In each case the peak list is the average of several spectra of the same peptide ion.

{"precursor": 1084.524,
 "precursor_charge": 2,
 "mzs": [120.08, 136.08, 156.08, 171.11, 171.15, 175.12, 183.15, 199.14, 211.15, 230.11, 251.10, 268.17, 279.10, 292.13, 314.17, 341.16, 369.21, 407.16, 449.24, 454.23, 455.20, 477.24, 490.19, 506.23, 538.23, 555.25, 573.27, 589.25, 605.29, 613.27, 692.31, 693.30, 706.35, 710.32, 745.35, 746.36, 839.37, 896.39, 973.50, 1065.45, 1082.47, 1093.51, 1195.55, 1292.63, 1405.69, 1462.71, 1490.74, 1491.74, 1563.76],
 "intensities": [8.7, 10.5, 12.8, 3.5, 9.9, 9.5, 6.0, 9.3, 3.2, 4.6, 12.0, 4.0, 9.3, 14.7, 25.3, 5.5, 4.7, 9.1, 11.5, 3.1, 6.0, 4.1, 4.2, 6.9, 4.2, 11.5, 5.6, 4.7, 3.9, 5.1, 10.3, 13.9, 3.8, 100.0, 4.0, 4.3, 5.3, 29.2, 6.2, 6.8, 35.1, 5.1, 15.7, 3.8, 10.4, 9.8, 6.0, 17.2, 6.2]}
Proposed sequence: VVDYQTGPIIWGEPGTNGQH (99%)
Chemical formula: C97H142N26O31; Share of listed intensity explained: 84%; Backbone bonds with an ion: 15 of 19; Protein: Glucose-6-phosphate isomerase (pgi, P0A6T1); Protein positions: 367-386; Organism: Escherichia coli; Order taken from the database: P8-I9, G15-T16, G18-Q19
Explained peaks:
  136.08 immonium Y
  156.08 y1
  171.15 a2
  183.15 int PI-CO
  199.14 b2
  211.15 int PI
  230.11 int QT
  251.10 int DY-CO
  268.17 int GPI
  279.10 int DY
  292.13 int YQ
  314.17 b3
  341.16 y3
  369.21 int TGPI
  407.16 int DYQ
  449.24 a4
  455.20 y4
  477.24 b4
  506.23 int VDYQ
  555.25 int PGTNGQ
  605.29 b5
  613.27 y6
  692.31 y7-H2O
  693.30 y7-NH3
  706.35 b6
  710.32 y7
  745.35 b7-H2O
  839.37 y8
  896.39 y9
  973.50 b9
  1082.47 y10
  1195.55 y11
  1405.69 y13
  1462.71 y14
  1563.76 y15

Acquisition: Material from Escherichia coli was analysed. These are HCD spectra.